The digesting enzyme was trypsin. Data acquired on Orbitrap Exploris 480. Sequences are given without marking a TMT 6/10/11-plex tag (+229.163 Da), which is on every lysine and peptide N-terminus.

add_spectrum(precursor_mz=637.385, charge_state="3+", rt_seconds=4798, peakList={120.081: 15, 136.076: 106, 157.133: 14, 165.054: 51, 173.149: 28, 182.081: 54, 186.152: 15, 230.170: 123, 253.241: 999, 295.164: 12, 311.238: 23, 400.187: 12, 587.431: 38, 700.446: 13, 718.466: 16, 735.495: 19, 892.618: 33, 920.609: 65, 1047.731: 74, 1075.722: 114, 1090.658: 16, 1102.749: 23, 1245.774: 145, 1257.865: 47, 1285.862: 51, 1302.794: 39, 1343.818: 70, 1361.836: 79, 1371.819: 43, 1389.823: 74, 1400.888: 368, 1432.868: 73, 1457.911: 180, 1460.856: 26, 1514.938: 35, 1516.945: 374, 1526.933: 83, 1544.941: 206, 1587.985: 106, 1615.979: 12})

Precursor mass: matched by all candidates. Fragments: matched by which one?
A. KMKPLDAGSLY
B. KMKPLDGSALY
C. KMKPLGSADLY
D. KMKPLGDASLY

B
Matched b and y ions per candidate: 8 for A, 10 for B, 7 for C and 8 for D.

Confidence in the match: 99%
Peak identities:
imm(Y): 136.08
y1: 182.08
cleaved tag: 230.17
y2: 295.16
b1: 587.43
b2: 718.47
a3: 1047.73
b3: 1075.72
a5: 1257.87
b5: 1285.86
b6: 1400.89
b7: 1457.91
a8: 1516.95
b8-H2O: 1526.93
b8: 1544.94
a9: 1587.99
b9: 1615.98